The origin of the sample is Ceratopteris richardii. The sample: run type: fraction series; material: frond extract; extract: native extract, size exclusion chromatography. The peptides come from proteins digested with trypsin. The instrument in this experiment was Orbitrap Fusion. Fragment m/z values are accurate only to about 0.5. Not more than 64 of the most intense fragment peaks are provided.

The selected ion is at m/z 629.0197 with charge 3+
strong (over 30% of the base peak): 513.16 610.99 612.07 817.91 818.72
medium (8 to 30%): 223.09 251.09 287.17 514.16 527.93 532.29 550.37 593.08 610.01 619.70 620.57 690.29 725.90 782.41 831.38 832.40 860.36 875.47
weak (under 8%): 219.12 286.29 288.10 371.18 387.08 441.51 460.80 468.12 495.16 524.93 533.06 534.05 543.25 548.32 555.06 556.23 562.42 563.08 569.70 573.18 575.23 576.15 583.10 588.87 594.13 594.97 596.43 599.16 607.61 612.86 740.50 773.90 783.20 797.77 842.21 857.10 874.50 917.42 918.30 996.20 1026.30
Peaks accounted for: 387.08 y_3+ | 831.38 y_7+ | 513.16 y_9++ | 690.29 y_13++ | 725.90 y_14++ | 782.41 y_15++ | 817.91 y_16++ | 874.50 y_17++ | 251.09 b_2+ | 860.36 b_9+ | 917.42 b_10+ | 527.93 b_11++ | 223.09 a_2+ | 918.30 b_10+ isotope
Best candidate: HIALAGPAEGHPTFVLVR - 99%
PTMs: none
Intensity explained: 34%
Observed mass: 1884.037 Da